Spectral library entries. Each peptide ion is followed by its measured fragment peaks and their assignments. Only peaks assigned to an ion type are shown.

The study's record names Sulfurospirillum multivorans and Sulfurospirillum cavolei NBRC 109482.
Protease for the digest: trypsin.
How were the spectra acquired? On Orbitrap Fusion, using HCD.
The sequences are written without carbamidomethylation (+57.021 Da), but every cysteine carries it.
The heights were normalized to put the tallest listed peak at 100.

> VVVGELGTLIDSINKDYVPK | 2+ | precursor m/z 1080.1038
BEGIN PEAKS
129.102; 10 (y1-H2O)
130.086; 2 (y1-NH3)
136.076; 7 (imm. Y)
147.113; 8 (y1)
157.097; 2 (internal VG)
171.149; 11 (a2)
187.071; 2 (internal GE)
199.144; 23 (b2)
226.155; 13 (y2-H2O)
244.165; 100 (y2)
256.165; 2 (internal VVG)
286.140; 11 (internal VGE)
298.212; 6 (b3)
300.155; 4 (internal GEL)
343.234; 8 (y3)
355.234; 4 (b4)
385.208; 10 (internal VVGE)
399.224; 7 (internal VGEL)
456.282; 4 (a5)
484.277; 14 (b5)
506.264; 2 (internal KDYV)
506.297; 8 (y4)
569.366; 4 (a6)
597.361; 8 (b6)
621.327; 3 (y5)
654.383; 3 (b7)
737.420; 8 (b8-H2O)
749.421; 2 (y6)
755.431; 4 (b8)
781.927; 3 (y14++)
782.427; 3 (y14++ isotope)
827.458; 3 (b16++)
838.468; 5 (y15++)
850.504; 8 (b9-H2O)
863.463; 6 (y7)
868.515; 5 (b9)
931.500; 8 (y17++)
963.588; 2 (b10-H2O)
972.028; 2 (y18-H2O++)
976.547; 2 (y8)
981.034; 11 (y18++)
981.598; 3 (b10)
1063.580; 12 (y9)
1071.097; 4 (prec-H2O++)
1071.598; 8 (prec-NH3++)
1096.627; 2 (b11)
1178.606; 15 (y10)
1291.691; 16 (y11)
1404.775; 9 (y12)
1505.823; 5 (y13)
1544.833; 2 (y14-H2O)
1562.843; 16 (y14)
1653.909; 3 (b16)
1675.927; 4 (y15)
1816.966; 2 (b17)
1861.990; 2 (y17)
1862.992; 2 (y17 isotope)
1916.037; 7 (b18)
END PEAKS
Confidence: secure, 99%